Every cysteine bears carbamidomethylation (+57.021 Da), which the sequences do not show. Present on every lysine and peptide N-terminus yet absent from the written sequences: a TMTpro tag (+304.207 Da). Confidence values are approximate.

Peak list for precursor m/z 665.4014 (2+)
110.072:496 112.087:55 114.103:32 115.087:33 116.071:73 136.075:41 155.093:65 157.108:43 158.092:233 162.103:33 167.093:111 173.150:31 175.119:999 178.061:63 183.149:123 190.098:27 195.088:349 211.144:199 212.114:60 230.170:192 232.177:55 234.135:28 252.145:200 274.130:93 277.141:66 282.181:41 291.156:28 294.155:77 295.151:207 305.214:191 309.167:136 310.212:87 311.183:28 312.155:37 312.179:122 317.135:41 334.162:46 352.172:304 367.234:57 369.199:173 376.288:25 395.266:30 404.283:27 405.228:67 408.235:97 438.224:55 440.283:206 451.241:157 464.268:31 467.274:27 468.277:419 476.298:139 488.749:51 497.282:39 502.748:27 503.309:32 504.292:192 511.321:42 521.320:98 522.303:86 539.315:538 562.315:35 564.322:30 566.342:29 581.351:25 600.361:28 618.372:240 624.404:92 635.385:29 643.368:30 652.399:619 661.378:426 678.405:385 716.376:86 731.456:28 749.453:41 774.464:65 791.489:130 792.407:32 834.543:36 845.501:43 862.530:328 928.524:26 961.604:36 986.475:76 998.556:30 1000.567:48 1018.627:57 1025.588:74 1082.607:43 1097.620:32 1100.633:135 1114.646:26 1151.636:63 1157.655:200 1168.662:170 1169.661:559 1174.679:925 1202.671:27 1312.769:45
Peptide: YALPLVGHR, probability 0.99
Precursor error: -0.5 ppm | Precursor neutral mass: 1328.788 Da | Stretches of unproven order: none
Ions assigned:
imm(H)	110.072
imm(R-NH3)	112.087
imm(Y)	136.075
y1-H2O	157.108
y1-NH3	158.092
int. GH-CO	167.093
y1	175.119
int. LP-CO	183.149
int. GH	195.088
int. LP	211.144
int. ALP	282.181
int. VGH	294.155
y2-NH3	295.151
cleaved tag	305.214
int. PLV	310.212
y2	312.179
y3-NH3	352.172
int. PLVG	367.234
y3	369.199
int. ALPL	395.266
a1	440.283
y4-NH3	451.241
b1	468.277
int. PLVGH	504.292
a2	511.321
b2	539.315
y5-NH3	564.322
y5	581.351
a3	624.404
b3	652.399
y6-NH3	661.378
y6	678.405
b4	749.453
y7-NH3	774.464
y7	791.489
a5	834.543
y8-NH3	845.501
b5	862.530
b6	961.604
b7	1018.627

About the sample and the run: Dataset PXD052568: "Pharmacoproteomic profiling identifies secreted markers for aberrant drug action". The sample under study is from Homo sapiens. The sample: strain: HepaRG. Digestion protease: trypsin.